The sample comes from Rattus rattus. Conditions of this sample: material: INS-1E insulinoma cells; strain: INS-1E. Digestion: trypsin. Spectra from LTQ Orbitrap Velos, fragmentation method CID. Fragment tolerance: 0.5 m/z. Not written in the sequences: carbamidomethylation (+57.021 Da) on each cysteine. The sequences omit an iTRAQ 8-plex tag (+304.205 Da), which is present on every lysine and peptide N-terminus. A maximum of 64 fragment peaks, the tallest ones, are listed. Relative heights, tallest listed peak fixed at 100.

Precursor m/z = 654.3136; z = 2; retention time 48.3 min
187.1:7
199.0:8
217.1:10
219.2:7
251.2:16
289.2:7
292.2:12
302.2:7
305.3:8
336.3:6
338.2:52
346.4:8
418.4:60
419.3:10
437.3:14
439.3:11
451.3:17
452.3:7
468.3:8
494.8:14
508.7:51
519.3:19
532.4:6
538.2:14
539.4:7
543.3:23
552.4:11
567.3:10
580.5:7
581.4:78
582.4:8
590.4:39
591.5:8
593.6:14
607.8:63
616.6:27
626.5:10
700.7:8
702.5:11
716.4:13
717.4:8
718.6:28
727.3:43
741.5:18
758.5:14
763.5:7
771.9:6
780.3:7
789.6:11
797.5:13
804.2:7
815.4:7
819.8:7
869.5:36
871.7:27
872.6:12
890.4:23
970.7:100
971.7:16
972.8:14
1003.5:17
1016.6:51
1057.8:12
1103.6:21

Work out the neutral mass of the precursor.
Result 1306.613 Da; calc: (m/z − 1.00728) × 2.

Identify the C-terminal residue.
G (glycine).

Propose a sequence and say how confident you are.
LYCQFSEG - confident, 99%

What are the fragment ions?
187.1 → y2-H2O
292.2 → y3
418.4 → b1
419.3 → b1 13C
439.3 → y4
567.3 → y5
581.4 → b2
582.4 → b2 13C
727.3 → y6
741.5 → b3
869.5 → b4
890.4 → y7
1016.6 → b5
1103.6 → b6